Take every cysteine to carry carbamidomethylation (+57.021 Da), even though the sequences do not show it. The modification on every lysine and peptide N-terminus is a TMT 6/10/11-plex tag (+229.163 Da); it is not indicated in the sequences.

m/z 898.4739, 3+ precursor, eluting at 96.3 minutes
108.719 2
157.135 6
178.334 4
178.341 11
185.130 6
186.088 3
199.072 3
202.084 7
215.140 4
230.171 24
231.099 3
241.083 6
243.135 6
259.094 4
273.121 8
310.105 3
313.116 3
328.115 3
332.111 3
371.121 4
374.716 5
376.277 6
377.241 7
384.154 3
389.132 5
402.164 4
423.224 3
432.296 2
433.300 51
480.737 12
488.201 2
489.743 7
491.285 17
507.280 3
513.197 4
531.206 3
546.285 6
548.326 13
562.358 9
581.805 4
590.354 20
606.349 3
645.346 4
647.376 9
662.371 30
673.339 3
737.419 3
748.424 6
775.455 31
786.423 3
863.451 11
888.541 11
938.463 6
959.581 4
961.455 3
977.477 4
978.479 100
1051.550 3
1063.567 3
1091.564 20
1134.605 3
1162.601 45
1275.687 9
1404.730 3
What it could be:
1) FNVGTDDIAIEESNAIINDGK (0.99)
Chemical formula: C111[13C]8H191N27[15N]2O41; Monoisotopic mass: 2692.3961 Da; Error: +1.4 ppm; Explained intensity: 82%; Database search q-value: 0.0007; Order not shown by the fragments: E12-N14
Peak assignments: [(376.277, "y1"), (433.300, "y2"), (548.326, "y3"), (662.371, "y4"), (775.455, "y5"), (888.541, "y6"), (959.581, "y7"), (645.346, "y10^2"), (377.241, "b1"), (491.285, "b2"), (590.354, "b3"), (647.376, "b4"), (748.424, "b5"), (863.451, "b6"), (978.479, "b7"), (1091.564, "b8"), (1162.601, "b9"), (1275.687, "b10"), (1404.730, "b11"), (961.455, "b7-NH3"), (562.358, "a3"), (1063.567, "a8"), (1134.605, "a9"), (157.135, "internal IA-CO"), (185.130, "internal IA"), (186.088, "internal NA"), (202.084, "internal SN"), (215.140, "internal IE-CO"), (231.099, "internal EE-CO"), (241.083, "internal EE-H2O"), (243.135, "internal IE"), (259.094, "internal EE"), (273.121, "internal SNA"), (332.111, "internal TDD"), (389.132, "internal GTDD"), (402.164, "internal ESNA"), (230.171, "cleaved tag")]

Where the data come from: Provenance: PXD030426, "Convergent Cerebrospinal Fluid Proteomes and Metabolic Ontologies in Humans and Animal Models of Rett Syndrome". The study's record names Homo sapiens and Rattus norvegicus. The peptides come from proteins digested with trypsin. Tandem mass spectra were obtained on Orbitrap Fusion Lumos by means of HCD fragmentation.